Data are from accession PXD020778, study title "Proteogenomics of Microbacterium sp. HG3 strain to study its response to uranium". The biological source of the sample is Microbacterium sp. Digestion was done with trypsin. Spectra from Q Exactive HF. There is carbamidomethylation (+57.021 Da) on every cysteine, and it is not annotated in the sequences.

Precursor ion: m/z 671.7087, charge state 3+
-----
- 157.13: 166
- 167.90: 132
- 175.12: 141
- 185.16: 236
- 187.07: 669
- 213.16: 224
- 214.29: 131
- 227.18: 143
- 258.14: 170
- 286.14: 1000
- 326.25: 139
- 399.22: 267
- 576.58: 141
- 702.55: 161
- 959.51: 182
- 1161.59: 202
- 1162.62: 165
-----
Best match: DAVLLVLQAMDSAGKGGIVR 0.90
Mods: none | Elemental formula: C87H153N25O27S | Monoisotopic mass: 2012.1088 Da | Precursor mass error: -2.3 ppm | Intensity explained: 75% | Bonds covered: 5 of 19 | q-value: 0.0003 | Stretches of unproven order: D1-A2, L5-Q8, A9-V19
Labelled peaks:
* 175.12 = y1
* 185.16 = internal-VL-CO
* 187.07 = b2
* 213.16 = internal-VL
* 227.18 = internal-LL
* 258.14 = a3
* 286.14 = b3
* 326.25 = internal-VLL
* 399.22 = b4
* 1161.59 = y12